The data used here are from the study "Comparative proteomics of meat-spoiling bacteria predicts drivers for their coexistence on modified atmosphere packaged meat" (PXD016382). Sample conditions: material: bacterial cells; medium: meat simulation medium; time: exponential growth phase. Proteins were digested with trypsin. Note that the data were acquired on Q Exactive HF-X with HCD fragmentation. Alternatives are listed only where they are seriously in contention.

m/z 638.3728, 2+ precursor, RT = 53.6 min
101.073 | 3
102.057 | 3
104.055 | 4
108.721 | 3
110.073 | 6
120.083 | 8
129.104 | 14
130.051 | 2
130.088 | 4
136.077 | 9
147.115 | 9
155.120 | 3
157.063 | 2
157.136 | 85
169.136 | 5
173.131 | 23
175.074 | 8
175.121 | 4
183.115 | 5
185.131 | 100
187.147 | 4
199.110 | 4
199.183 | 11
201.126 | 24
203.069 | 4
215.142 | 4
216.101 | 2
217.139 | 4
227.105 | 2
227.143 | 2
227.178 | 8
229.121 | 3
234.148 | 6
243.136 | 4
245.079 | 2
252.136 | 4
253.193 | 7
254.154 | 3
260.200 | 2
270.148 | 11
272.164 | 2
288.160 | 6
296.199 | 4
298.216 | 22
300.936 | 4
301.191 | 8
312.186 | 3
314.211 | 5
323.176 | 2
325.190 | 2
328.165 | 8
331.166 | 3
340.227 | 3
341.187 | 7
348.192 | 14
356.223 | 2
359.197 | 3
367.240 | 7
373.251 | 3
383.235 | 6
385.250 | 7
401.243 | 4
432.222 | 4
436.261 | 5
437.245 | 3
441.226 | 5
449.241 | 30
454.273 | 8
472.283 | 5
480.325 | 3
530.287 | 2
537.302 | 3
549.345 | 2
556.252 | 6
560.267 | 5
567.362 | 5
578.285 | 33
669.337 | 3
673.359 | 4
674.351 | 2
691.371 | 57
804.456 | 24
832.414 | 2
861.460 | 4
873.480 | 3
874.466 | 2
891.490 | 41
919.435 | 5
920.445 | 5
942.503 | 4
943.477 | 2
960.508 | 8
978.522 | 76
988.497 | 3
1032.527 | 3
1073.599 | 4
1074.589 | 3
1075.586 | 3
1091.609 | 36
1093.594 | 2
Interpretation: ALLSSILETNSK
Est. probability: 95%
Precursor mass error: +17.9 ppm
Matched intensity: 79%
Bonds covered: 10 of 11
Observed mass: 1274.731 Da
Identified fragments: {"imm(E)": 102.057, "y1-H2O": 129.104, "y1-NH3": 130.088, "y1": 147.115, "SS-H2O internal": 157.063, "a2": 157.136, "LS-CO internal": 173.131, "SS internal": 175.074, "LS-H2O internal": 183.115, "b2": 185.131, "LL-CO internal": 199.183, "LS internal": 201.126, "LE-CO internal": 215.142, "TN internal": 216.101, "LL internal": 227.178, "y2": 234.148, "LE internal": 243.136, "LSS-H2O internal": 270.148, "LSS internal": 288.160, "LLS-H2O internal": 296.199, "b3": 298.216, "LLS internal": 314.211, "y3-NH3": 331.166, "y3": 348.192, "ILE internal": 356.223, "b4-H2O": 367.240, "b4": 385.250, "LLSS internal": 401.243, "y8-H2O^2+": 437.245, "y4": 449.241, "b5-H2O": 454.273, "b5": 472.283, "y10-H2O^2+": 537.302, "b6-H2O": 567.362, "y5": 578.285, "y6-H2O": 673.359, "y6-NH3": 674.351, "y6": 691.371, "y7": 804.456, "y8-H2O": 873.480, "y8-NH3": 874.466, "y8": 891.490, "y9-H2O": 960.508, "y9": 978.522, "y10-H2O": 1073.599, "y10-NH3": 1074.589, "y10-NH3 13C": 1075.586, "y10": 1091.609}